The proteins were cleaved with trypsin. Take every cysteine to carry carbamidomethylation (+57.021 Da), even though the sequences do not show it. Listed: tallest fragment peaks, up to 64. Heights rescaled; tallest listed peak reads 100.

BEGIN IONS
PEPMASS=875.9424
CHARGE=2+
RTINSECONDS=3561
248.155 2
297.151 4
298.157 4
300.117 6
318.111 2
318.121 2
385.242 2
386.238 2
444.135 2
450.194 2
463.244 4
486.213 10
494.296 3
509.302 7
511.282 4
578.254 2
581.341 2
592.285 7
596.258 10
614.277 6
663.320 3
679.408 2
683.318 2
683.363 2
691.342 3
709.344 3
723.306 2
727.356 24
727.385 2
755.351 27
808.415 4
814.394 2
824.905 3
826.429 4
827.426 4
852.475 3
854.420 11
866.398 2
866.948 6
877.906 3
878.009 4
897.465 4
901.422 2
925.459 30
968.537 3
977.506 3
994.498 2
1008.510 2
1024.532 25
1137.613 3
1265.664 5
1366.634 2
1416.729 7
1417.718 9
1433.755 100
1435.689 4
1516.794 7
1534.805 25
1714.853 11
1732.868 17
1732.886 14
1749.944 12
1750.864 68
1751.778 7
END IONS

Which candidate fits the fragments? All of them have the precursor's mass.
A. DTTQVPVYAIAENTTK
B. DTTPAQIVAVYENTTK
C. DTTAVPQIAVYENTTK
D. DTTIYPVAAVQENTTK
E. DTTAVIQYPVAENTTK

Candidate B. Matched b and y ions by option: 5 for A, 15 for B, 9 for C, 5 for D and 5 for E.

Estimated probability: 99%
Assigned peaks:
y2	248.155
PAQ internal	297.151
b3-H2O	300.117
y4	463.244
b5	486.213
PAQIV internal	509.302
y5	592.285
b6-H2O	596.258
b6	614.277
b7-H2O	709.344
b7	727.356
y6	755.351
b8-H2O	808.415
b8	826.429
b8 isotope	827.426
y7	854.420
parent-H2O^2+	866.948
b9	897.465
y8	925.459
y9	1024.532
y10	1137.613
y11	1265.664
y13-NH3	1416.729
y13	1433.755
y14-H2O	1516.794
y14	1534.805